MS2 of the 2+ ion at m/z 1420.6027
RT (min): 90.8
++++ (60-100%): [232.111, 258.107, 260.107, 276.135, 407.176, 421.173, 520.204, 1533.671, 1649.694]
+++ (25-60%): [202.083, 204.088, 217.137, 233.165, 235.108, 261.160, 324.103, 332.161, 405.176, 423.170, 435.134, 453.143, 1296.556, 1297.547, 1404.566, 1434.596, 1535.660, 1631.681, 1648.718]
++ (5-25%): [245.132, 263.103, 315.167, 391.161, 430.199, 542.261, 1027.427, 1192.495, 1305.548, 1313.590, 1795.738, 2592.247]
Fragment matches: 217.14 is a2; 245.13 is b2; 315.17 is SNL internal; 332.16 is b3; 391.16 is DFQ internal; 405.18 is FQE internal; 423.17 is YC[+57.0215]V internal; 453.14 is EYC[+57.0215] internal; 520.20 is DFQE internal; 542.26 is b5-NH3; 1305.55 is b11; 1434.60 is b12; 1533.67 is b13; 1535.66 is y12; 1631.68 is b14-NH3; 1648.72 is b14; 1649.69 is y13; 1795.74 is b15
Best hit: LMSNLDC[+57.0215]NKDNEVDFQEYC[+57.0215]VFLS (0.85) / something unlisted (0.15)
Modified residues: carbamidomethylation on C7 and carbamidomethylation on C19 | Formula: C121H182N30O43S3 | Monoisotopic mass: 2839.2139 Da | Precursor error: -8.1 ppm | Matched intensity: 40% | Bonds covered: 8 of 22 | Protein match: Protein S100 (JEQ12_000901, A0A6P3DZN7) | Protein's organism: Ovis aries | Residues the ladder does not order: L1-M2, N4-D10, Q16-S23

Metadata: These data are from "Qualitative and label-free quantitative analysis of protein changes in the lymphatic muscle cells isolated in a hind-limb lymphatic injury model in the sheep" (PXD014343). The sample analysed here came from Ovis aries. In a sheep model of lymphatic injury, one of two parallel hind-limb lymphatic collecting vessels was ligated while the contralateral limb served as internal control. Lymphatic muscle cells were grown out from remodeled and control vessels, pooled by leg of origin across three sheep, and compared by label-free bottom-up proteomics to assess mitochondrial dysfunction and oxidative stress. Conditions of this sample: material: primary lymphatic muscle cells (cultured); medium: DMEM high glucose with 10% fetal bovine serum; pooling: cells pooled from three sheep by leg of origin. The peptides result from digestion with trypsin. The experiment used Q Exactive as its mass spectrometer.